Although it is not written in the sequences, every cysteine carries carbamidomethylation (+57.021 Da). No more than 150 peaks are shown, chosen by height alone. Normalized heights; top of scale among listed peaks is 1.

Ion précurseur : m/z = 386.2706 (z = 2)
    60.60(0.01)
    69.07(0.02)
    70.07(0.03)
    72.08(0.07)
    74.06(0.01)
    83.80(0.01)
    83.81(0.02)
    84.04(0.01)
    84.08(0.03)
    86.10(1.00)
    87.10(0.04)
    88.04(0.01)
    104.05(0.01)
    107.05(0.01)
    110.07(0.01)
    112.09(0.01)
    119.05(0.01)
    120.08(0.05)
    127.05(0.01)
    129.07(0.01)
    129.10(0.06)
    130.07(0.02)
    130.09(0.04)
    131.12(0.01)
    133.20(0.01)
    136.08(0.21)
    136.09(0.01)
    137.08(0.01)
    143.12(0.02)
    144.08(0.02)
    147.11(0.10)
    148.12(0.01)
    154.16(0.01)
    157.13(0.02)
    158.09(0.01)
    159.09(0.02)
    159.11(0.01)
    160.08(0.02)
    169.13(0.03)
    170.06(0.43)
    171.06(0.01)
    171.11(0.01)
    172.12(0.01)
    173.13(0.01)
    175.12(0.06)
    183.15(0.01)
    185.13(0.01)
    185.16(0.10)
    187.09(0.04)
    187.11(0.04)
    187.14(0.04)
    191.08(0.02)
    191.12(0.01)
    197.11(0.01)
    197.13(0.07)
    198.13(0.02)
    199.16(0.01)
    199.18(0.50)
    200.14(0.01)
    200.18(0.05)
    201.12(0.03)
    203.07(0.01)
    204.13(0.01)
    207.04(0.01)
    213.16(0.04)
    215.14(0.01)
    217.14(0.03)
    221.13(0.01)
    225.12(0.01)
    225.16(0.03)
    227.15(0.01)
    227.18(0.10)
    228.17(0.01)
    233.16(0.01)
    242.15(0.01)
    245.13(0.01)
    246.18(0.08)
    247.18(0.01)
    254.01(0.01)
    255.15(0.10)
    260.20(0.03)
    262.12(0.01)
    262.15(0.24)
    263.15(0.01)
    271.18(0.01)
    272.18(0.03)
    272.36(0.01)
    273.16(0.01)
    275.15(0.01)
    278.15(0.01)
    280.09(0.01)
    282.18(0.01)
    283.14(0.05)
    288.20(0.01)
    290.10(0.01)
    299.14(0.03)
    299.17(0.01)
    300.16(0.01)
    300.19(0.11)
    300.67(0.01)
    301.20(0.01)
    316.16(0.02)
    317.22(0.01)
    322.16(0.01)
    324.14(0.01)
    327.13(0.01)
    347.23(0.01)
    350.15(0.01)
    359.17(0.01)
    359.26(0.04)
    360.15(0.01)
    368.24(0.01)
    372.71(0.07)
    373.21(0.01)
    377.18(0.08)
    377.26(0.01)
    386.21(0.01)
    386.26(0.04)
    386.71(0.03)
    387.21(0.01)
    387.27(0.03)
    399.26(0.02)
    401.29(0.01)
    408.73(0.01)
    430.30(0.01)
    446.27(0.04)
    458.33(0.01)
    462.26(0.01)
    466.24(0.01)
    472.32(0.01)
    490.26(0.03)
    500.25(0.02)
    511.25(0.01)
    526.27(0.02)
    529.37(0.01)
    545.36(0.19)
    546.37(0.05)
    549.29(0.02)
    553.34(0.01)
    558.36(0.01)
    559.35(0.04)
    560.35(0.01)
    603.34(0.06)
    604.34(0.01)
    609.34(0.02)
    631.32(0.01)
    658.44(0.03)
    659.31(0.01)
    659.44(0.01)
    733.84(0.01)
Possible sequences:
#1 LISVIVK (highly likely, 90%)
Modified residues: none; Share of listed intensity explained: 50%; Backbone bonds with an ion: 6 of 6; Measured neutral mass: 770.527 Da
Peak identities:
72.08 → imm. V
84.08 → imm. K-NH3
86.10 → imm. L/I
87.10 → imm. L/I isotope
129.10 → y1-H2O+
130.09 → y1-NH3+
147.11 → y1+
148.12 → y1+ isotope
159.11 → internal-SV-CO
173.13 → internal-IS-CO
185.16 → internal-VI-CO
187.11 → internal-SV
199.18 → a2+
200.18 → a2+ isotope
201.12 → internal-IS
213.16 → internal-VI
227.18 → b2+
228.17 → y2-H2O+
246.18 → y2+
247.18 → y2+ isotope
282.18 → internal-ISV-H2O
300.19 → internal-ISV
301.20 → internal-ISV isotope
359.26 → y3+
377.26 → precursor-H2O++
399.26 → internal-SVIV
458.33 → y4+
545.36 → y5+
546.37 → y5+ isotope
658.44 → y6+
659.44 → y6+ isotope

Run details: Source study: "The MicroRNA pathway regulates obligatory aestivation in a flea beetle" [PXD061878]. The biological material was derived from Psylliodes chrysocephalus. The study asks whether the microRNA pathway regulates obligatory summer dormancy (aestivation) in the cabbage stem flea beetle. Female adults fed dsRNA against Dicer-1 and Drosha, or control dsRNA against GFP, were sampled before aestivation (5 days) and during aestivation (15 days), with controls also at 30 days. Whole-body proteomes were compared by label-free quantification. Recorded for this sample: material: whole body, adult females (pool of 4). Protein digestion was performed with trypsin. Instrument and fragmentation method: Q Exactive, HCD.